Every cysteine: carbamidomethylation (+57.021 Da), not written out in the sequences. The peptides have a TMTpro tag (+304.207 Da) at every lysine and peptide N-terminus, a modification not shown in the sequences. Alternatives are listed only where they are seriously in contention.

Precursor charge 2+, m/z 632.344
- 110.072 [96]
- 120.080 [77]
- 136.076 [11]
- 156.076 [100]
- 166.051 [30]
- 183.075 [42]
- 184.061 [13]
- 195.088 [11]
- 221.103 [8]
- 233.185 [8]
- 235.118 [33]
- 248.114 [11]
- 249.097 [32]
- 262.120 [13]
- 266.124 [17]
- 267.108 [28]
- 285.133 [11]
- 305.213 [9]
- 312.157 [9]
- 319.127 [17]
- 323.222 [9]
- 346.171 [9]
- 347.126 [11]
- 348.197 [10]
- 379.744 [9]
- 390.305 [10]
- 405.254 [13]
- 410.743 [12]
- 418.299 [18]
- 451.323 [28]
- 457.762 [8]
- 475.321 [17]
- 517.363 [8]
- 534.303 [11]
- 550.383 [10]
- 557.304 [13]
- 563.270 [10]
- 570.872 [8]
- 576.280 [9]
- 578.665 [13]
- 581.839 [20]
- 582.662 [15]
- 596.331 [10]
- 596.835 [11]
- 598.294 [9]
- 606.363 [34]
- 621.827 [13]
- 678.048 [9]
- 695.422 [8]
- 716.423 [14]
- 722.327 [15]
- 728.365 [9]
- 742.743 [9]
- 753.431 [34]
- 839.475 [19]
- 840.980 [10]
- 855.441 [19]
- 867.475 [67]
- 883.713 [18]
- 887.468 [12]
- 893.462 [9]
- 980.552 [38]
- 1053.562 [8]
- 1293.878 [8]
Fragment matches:
- y1, 156.076
- b1, 418.299
- b2, 475.321
- b3, 606.363
- b4, 753.431
- b5, 867.475
- b6, 980.552
- y2-H2O, 266.124
- y2-NH3, 267.108
- a1, 390.305
- a5, 839.475
- FN internal, 262.120
- H immonium, 110.072
- F immonium, 120.080
- tag ion, 305.213
Sequence: LGMFNIQH
Assignment confidence: 99%
Other candidates: -
Mods: only the fixed ones | Formula: C51[13C]7H91N13[15N]2O14S | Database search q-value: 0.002 | Termini: one end was not made by the enzyme | Residues the ladder does not order: none

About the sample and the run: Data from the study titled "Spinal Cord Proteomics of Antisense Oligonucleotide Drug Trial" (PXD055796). The biological source of the sample is Homo sapiens. Conditions of this sample: run type: fraction series; material: spinal cord tissue; extract: high-pH reversed-phase peptide fraction; fraction: 23. Protease used: trypsin. Acquisition: HCD on Orbitrap Astral.